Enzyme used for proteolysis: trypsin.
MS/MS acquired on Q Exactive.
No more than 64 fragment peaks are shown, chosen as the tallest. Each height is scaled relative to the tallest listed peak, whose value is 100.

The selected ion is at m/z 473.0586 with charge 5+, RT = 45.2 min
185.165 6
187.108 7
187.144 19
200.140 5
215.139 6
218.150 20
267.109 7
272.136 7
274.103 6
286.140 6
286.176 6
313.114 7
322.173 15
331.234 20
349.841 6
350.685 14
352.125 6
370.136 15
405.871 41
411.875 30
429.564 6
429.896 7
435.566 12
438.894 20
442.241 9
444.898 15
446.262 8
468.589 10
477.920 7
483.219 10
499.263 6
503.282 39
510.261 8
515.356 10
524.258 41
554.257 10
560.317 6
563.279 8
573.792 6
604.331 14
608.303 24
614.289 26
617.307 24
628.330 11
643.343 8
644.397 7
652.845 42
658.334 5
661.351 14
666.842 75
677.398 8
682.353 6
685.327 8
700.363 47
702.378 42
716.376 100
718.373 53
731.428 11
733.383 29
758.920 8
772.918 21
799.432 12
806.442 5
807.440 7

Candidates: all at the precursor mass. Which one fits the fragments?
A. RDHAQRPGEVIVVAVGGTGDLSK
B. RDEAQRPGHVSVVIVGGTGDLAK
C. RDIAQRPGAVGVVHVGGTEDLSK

B, that is, RDEAQRPGHVSVVIVGGTGDLAK. b and y ions matched to peaks: 5 for A, 18 for B and 1 for C.

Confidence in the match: very high, 99%
Interpreted peaks:
y2 218.150
y3 331.234
y4 446.262
y5 503.282
y6 604.331
y7 661.351
y8 718.373
b2 272.136
b9^2+ 524.258
b9^3+ 349.841
b10^2+ 573.792
b11^2+ 617.307
b11^3+ 411.875
b12^2+ 666.842
b12^3+ 444.898
b13^2+ 716.376
b13^3+ 477.920
b14^2+ 772.918
y2-H2O 200.140
y7-H2O 643.343
y7-H2O^2+ 322.173
y8-H2O 700.363
y8-H2O^2+ 350.685
y9-H2O 799.432
b11-H2O^2+ 608.303
b12-NH3^2+ 658.334
int VS 187.108
int TGD 274.103
int GDL 286.140
int VSV 286.176